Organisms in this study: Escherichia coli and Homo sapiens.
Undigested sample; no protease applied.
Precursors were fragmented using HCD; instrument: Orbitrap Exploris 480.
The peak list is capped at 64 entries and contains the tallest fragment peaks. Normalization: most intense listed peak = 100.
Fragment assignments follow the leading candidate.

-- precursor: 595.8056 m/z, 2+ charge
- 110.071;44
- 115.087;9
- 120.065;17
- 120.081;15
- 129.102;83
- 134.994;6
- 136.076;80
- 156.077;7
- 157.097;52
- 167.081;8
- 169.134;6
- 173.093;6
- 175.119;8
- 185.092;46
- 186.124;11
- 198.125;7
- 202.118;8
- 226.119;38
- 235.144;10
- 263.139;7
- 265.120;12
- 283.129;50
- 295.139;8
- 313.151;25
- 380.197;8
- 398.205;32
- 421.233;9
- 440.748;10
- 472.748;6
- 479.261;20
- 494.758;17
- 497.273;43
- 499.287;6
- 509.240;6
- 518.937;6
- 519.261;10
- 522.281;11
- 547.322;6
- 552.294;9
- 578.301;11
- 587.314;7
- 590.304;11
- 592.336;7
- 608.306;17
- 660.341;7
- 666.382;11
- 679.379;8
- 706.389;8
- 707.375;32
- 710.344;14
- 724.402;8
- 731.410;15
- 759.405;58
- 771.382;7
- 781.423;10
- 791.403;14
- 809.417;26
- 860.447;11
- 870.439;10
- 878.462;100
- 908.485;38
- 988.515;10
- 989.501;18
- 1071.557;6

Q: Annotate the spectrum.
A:
  120.065 y1 +T
  283.129 y2 +Y
  666.382 y6
  878.462 y8 +PD
  552.294 y10++ +PQ
  185.092 b2 +SP
  313.151 b3 +Q
  710.344 b7
  809.417 b8 +V
  908.485 b9 +V
  1071.557 b10 +Y
  265.120 y2-H2O
  592.336 y5-NH3
  860.447 y8-H2O
  988.515 y9-H2O
  989.501 y9-NH3
  494.758 y9-H2O++
  167.081 b2-H2O
  295.139 b3-H2O
  791.403 b8-H2O
  157.097 a2
  781.423 a8
  186.124 int(GK)
  198.125 int(PQ-CO)
  226.119 int(PQ)
  235.144 int(VY-CO)
  263.139 int(VY)
  398.205 int(PDGK)
  497.273 int(PDGKV)
  136.076 immonium Y

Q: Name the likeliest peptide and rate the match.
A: SPQPDGKVVYT (very high, 99%)

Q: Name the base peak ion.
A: m/z 878.462 is identified as y8, representing the last 8 residues (PDGKVVYT), charge 1+.

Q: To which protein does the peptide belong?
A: tRNA-splicing endonuclease subunit Sen34 (TSEN34, Q9BSV6, Homo sapiens), residues 292 to 302.

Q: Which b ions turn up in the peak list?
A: b2, b3, b7, b8, b9 and b10.